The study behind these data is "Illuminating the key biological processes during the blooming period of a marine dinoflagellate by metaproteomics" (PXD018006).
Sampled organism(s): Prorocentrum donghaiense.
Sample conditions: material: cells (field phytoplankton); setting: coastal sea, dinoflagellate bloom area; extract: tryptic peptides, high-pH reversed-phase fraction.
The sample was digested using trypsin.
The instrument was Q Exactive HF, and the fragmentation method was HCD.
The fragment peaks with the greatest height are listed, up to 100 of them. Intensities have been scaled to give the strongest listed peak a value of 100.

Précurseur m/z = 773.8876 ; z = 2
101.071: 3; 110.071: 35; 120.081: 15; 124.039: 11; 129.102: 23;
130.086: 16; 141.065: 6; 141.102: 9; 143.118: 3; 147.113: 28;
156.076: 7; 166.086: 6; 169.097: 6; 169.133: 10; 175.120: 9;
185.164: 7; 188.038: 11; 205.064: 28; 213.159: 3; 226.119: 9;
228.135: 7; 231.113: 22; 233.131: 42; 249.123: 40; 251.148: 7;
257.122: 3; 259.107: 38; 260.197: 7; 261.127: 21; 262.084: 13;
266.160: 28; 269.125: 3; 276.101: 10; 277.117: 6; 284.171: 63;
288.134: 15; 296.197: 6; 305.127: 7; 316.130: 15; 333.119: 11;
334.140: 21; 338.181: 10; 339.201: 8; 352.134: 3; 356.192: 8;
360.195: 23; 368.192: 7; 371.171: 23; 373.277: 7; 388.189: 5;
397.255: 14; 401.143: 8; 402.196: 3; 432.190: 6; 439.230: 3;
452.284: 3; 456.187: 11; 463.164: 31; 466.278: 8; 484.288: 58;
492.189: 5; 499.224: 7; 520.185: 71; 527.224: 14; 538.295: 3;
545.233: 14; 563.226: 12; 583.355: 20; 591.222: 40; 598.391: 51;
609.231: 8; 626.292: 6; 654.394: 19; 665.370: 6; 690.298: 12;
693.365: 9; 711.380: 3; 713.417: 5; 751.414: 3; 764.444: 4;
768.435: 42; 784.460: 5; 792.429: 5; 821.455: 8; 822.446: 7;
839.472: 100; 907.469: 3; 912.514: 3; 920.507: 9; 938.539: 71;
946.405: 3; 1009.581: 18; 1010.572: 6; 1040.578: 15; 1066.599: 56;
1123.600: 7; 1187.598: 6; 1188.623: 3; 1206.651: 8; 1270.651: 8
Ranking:
1. EFGM[Oxidation]GAVANAVSLHK, 0.99
Explained intensity: 65% | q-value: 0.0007 | Measured neutral mass: 1545.761 Da | Order not fixed by the main ion series: E1-F2
Peaks accounted for: y_8 839.472; y_9 938.539; b_5-H2O 520.185; y_2 284.171; y_4 484.288; y_11 1066.599; y_7 768.435; a_2 249.123; b_6-H2O 591.222; b_2-H2O 259.107; immonium H 110.071; b_4-H2O 463.164; y_2-H2O 266.160; int. GM[Oxidation] 205.064; y_1 147.113; y_1-H2O 129.102; b_3 334.140; y_5 583.355; y_6 654.394; y_10 1009.581; y_1-NH3 130.086; immonium F 120.081; b_3-H2O 316.130; b_6-CH4SO 545.233; y_3 397.255; int. GM[Oxidation]G 262.084; int. M[Oxidation]GA 276.101; int. SLH 338.181; b_6 609.231; int. AVAN 356.192; y_13-CH4SO 1206.651; y_13 1270.651; y_4-H2O 466.278; y_8-H2O 821.455; y_8-NH3 822.446; int. LH 251.148; int. GAV 228.135; b_2 277.117; b_10-H2O 946.405; int. FGM[Oxidation] 352.134; y_7-NH3 751.414; int. ANA 257.122